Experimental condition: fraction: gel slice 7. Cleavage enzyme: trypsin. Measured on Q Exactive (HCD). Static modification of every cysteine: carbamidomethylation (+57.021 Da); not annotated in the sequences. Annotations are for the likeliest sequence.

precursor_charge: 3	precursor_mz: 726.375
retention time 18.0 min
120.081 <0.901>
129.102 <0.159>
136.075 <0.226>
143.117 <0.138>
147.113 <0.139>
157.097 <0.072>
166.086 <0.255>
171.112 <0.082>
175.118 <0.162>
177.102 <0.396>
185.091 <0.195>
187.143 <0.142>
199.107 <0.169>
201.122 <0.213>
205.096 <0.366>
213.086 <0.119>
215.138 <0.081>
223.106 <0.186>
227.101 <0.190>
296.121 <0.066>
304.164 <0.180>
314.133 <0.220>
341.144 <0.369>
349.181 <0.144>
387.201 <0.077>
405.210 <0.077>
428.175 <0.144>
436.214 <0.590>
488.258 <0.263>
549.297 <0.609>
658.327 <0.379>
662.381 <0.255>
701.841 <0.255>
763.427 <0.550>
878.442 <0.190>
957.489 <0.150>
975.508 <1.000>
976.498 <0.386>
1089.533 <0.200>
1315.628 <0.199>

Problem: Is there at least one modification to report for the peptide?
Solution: No, none to report.

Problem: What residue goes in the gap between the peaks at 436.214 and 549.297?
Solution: The gap is 113.083, which matches leucine or isoleucine (L/I), residue mass 113.084.

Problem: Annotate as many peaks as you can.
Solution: 175.118 -> y1 +R, 349.181 -> y3 +SS, 436.214 -> y4 +S, 549.297 -> y5 +I, 662.381 -> y6 +I, 763.427 -> y7 +T, 975.508 -> y9 +PD, 488.258 -> y9(2+), 658.327 -> y12(2+) +PEN, 701.841 -> y13(2+) +S, 205.096 -> b2 +GF, 304.164 -> b3 +V, 405.210 -> b4 +T, 957.489 -> y9-18, 387.201 -> b4-18, 177.102 -> a2, 143.117 -> internal AV-28, 157.097 -> internal SP-28, 171.112 -> internal AV, 185.091 -> internal SP, 187.143 -> internal TI-28, 199.107 -> internal PE-28, 201.122 -> internal VT, 213.086 -> internal PD, 215.138 -> internal TI, 227.101 -> internal PE, 296.121 -> internal SPE-18, 314.133 -> internal SPE, 341.144 -> internal PEN, 428.175 -> internal SPEN, 120.081 -> imm(F)

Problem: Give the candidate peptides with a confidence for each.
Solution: {"GFVTSIAVSPENPDTIISSSR": "very strong"}

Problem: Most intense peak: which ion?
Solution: The ion y9 accounts for m/z 975.508: the last 9 residues (PDTIISSSR), charge 1+.

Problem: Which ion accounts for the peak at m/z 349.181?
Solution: m/z 349.181 is assigned as y3, that is, the last 3 residues (SSR), charge 1+.

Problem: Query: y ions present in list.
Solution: y1, y3, y4, y5, y6, y7, y9, y12 and y13.